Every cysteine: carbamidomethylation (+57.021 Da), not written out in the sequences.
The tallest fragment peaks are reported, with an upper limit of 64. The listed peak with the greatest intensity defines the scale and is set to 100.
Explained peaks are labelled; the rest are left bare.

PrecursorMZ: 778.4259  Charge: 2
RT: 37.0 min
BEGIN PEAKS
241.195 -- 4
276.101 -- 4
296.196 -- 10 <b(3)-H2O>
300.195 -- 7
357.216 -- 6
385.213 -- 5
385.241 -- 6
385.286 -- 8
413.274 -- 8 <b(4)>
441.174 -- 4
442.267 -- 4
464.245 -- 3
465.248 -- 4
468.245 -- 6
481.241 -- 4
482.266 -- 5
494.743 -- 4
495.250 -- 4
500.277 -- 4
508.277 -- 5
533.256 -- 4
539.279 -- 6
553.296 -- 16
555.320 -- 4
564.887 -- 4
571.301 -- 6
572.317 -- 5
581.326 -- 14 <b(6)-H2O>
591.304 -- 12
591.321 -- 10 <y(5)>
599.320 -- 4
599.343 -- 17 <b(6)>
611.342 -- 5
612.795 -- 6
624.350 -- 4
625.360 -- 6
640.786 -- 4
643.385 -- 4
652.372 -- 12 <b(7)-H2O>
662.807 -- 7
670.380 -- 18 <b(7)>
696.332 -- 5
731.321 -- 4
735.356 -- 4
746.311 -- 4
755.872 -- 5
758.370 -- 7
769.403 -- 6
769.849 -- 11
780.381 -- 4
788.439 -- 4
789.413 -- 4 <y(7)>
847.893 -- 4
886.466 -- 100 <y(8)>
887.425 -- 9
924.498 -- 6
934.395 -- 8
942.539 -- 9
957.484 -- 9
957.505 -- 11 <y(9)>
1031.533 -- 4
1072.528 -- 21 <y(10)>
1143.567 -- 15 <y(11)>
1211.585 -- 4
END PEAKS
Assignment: ITVVADAPPTPAEFK
Estimated probability: 90%
Share of listed intensity explained: 45%
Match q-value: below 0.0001
Organism: Caulobacter vibrioides
Observed mass: 1554.837 Da
Order not shown by the fragments: I1-V4, P9-T10, P11-K15

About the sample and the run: Sample: Caulobacter vibrioides NA1000. Conditions of this sample: strain: NA1000; medium: PYE. Digestion: trypsin. The spectra were recorded on timsTOF Pro.